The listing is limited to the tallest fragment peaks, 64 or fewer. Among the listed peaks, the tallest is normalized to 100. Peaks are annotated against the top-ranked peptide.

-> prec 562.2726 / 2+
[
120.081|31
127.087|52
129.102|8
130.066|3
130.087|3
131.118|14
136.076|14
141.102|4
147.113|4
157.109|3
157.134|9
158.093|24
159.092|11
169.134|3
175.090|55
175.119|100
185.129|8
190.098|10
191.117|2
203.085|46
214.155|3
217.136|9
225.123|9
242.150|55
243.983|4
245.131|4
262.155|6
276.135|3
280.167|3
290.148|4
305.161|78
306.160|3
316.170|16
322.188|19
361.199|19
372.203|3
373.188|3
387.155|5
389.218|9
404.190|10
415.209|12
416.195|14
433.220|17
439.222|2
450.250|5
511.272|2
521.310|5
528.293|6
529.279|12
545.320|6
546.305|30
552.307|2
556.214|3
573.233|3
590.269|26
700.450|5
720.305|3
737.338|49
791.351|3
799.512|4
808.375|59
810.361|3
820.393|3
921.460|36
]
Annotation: 120.081 imm. F, 157.109 y1-H2O, 157.134 internal-LA-CO, 158.093 y1-NH3, 159.092 imm. W, 175.090 a2, 175.119 y1, 185.129 internal-LA, 203.085 b2, 217.136 internal-ML-CO, 245.131 internal-ML, 290.148 y2, 316.170 b3, 404.190 y3, 590.269 y4, 720.305 y5-NH3, 737.338 y5, 791.351 y6-NH3, 808.375 y6, 921.460 y7
Sequence: AMLAFWNDR 99%
Modified residues: none
Molecular formula: C51H74N14O13S
Calculated monoisotopic mass: 1122.5280 Da
Matched intensity: 52%
Bond coverage: 7 of 8
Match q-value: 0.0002
Measured neutral mass: 1122.531 Da
Order not fixed by the main ion series: A1-M2

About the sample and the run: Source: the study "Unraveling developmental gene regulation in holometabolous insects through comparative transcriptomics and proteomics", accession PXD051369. The specimen is from Bombyx mori. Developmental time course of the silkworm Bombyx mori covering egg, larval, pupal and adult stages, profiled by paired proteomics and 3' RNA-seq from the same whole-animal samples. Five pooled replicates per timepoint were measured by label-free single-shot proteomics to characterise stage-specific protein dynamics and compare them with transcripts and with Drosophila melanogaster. The protease here was trypsin. Run on Orbitrap Exploris 480, fragmented with HCD.